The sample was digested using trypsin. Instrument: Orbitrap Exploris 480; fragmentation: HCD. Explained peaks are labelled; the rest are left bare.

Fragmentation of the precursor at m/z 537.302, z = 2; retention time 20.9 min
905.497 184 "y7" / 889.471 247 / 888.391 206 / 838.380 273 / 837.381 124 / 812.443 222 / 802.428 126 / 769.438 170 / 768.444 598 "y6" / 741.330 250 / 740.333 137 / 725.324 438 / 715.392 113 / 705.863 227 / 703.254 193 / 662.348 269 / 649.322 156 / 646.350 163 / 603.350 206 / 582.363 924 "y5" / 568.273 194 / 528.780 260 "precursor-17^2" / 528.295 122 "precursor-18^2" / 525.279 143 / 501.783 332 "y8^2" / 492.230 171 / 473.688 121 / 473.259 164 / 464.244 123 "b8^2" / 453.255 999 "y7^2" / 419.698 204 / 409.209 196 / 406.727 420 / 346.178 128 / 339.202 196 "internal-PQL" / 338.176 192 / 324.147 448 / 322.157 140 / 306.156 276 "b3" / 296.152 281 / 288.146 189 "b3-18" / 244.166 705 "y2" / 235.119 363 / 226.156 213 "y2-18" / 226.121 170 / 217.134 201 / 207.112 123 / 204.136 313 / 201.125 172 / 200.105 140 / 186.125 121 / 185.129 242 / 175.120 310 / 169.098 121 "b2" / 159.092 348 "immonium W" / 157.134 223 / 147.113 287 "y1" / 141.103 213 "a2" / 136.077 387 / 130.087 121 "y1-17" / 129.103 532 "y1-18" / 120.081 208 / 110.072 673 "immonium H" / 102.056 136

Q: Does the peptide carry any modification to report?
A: Modifications to report: none.

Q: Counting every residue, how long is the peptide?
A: The peptide is 9 residues long.

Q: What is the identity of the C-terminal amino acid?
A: K, that is, lysine.

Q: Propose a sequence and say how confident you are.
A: {"APHWPQLPK": "99%"}

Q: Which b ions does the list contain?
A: b2, b3 and b8.

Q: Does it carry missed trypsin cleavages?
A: Missed cleavages: none.